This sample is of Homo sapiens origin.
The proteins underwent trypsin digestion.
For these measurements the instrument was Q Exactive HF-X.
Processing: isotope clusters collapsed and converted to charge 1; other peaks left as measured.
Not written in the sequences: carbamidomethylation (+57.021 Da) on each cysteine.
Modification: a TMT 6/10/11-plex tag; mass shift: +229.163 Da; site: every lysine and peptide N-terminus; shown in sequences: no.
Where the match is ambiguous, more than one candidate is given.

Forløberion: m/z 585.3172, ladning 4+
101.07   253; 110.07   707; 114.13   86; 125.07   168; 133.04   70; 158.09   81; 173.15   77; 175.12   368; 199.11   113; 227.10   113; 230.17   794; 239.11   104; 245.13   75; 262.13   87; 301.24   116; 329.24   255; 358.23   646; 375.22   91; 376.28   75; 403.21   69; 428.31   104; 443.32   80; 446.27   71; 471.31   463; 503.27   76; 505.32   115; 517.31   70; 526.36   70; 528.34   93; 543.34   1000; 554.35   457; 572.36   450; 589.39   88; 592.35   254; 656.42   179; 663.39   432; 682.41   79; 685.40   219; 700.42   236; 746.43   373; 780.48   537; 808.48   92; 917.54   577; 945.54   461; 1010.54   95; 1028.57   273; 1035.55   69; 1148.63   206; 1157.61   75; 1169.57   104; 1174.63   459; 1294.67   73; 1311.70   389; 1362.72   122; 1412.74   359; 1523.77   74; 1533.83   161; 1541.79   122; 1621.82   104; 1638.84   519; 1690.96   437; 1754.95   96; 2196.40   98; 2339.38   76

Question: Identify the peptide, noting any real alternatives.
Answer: QLTQPETHFGREPAAAISR, very high

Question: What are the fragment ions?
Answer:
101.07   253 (Imm-Q); 110.07   707 (Imm-H); 114.13   86 (n/a); 125.07   168 (n/a); 133.04   70 (n/a); 158.09   81 (y1-NH3); 173.15   77 (n/a); 175.12   368 (y1); 199.11   113 (internal-PE-CO); 227.10   113 (internal-PE); 230.17   794 (whole tag); 239.11   104 (internal-TH); 245.13   75 (y2-NH3); 262.13   87 (n/a); 301.24   116 (n/a); 329.24   255 (n/a); 358.23   646 (b1); 375.22   91 (n/a); 376.28   75 (n/a); 403.21   69 (n/a); 428.31   104 (n/a); 443.32   80 (a2); 446.27   71 (y4); 471.31   463 (b2); 503.27   76 (n/a); 505.32   115 (n/a); 517.31   70 (y5); 526.36   70 (n/a); 528.34   93 (n/a); 543.34   1000 (n/a); 554.35   457 (b3-H2O); 572.36   450 (b3); 589.39   88 (n/a); 592.35   254 (n/a); 656.42   179 (n/a); 663.39   432 (n/a); 682.41   79 (b4-H2O); 685.40   219 (y7); 700.42   236 (b4); 746.43   373 (n/a); 780.48   537 (n/a); 808.48   92 (n/a); 917.54   577 (n/a); 945.54   461 (n/a); 1010.54   95 (b7-NH3); 1028.57   273 (n/a); 1035.55   69 (n/a); 1148.63   206 (n/a); 1157.61   75 (y11-NH3); 1169.57   104 (n/a); 1174.63   459 (y11); 1294.67   73 (b9-NH3); 1311.70   389 (b9); 1362.72   122 (n/a); 1412.74   359 (y13); 1523.77   74 (y14-H2O); 1533.83   161 (n/a); 1541.79   122 (y14); 1621.82   104 (y15-NH3); 1638.84   519 (y15); 1690.96   437 (n/a); 1754.95   96 (n/a); 2196.40   98 (n/a); 2339.38   76 (n/a)